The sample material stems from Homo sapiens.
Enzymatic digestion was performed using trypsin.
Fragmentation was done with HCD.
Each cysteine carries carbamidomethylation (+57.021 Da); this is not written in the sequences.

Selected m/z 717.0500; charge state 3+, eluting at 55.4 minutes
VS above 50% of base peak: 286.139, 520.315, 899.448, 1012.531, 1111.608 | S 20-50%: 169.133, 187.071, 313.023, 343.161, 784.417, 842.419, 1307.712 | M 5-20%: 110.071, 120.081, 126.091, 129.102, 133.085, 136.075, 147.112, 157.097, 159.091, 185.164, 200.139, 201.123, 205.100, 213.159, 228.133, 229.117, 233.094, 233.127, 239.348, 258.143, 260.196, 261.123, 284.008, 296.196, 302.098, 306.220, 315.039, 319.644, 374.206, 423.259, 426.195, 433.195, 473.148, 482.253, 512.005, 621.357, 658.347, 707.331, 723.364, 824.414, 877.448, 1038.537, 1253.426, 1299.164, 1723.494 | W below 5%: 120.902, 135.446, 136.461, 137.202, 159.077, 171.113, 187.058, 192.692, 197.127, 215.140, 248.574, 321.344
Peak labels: y1 +K (147.11), y2 +L (260.20), y3 +Y (423.26), y4 +P (520.32), y5 +T (621.36), y6 +Y (784.42), y7 +D (899.45), y8 +I (1012.53), y9 +V (1111.61), y11 +PV (1307.71), b2 +GE (187.07), b3 +V (286.14), b8 (842.42), b10 +PV (1038.54), y1-H2O (129.10), b7-H2O (723.36), b8-H2O (824.41), a2 (159.08), a3 (258.14), internal-PV-CO (169.13), internal-VL-CO (185.16), internal-PV (197.13), internal-GK[Acetyl]-CO (200.14), internal-EV-CO (201.12), internal-VL (213.16), internal-GK[Acetyl] (228.13), internal-EV (229.12), internal-PY-CO (233.13), internal-PY (261.12), internal-PVV (296.20), internal-DGK[Acetyl] (343.16), internal-PYL (374.21), Imm-K(ac)-NH3 (126.09), Imm-Y (136.08)
Peptide: GEVLDGK[Acetyl]TPVVIDYTPYLK
P(correct): 0.98
Modifications: acetylation on K7 | Molecular formula: C100H157N21O31 | Precursor mass error: -3.4 ppm | Matched intensity: 74% | Bond coverage: 12 of 18 | Species: Homo sapiens | Neutral mass: 2148.128 Da | Order not shown by the fragments: G1-E2, L4-T8, P9-V10